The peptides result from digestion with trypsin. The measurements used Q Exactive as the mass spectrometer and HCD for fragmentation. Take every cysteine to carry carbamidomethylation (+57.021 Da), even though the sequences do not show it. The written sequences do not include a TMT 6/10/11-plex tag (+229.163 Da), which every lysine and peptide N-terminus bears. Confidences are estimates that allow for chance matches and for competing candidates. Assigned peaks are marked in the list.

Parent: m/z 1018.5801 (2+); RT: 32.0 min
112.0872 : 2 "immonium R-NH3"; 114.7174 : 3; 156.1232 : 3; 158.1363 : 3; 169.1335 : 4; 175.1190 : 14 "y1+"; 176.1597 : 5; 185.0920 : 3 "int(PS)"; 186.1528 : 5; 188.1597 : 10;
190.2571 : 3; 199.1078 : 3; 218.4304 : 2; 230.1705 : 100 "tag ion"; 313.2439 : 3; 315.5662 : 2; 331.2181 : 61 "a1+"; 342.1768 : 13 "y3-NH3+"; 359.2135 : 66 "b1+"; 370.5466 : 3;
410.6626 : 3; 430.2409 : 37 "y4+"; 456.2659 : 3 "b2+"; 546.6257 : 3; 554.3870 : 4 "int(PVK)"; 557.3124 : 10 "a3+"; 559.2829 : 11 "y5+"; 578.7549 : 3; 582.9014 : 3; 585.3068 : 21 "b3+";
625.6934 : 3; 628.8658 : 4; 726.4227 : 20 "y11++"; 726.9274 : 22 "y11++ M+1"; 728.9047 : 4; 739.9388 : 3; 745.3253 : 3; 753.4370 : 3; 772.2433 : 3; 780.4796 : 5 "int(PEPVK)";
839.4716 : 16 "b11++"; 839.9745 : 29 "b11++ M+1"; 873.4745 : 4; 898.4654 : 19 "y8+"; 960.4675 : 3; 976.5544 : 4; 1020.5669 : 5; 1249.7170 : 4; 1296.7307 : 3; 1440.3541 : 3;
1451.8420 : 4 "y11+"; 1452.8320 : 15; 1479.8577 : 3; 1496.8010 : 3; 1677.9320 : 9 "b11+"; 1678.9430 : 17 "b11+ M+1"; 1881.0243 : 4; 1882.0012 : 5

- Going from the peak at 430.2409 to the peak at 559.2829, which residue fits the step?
  The gap equals 129.0420 and corresponds to glutamate (E), which has a residue mass of 129.0426.

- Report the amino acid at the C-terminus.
  Arginine, R.

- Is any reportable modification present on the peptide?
  No.

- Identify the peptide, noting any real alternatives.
  EPEPVKPLEEAPSR
Assignment confidence: 99%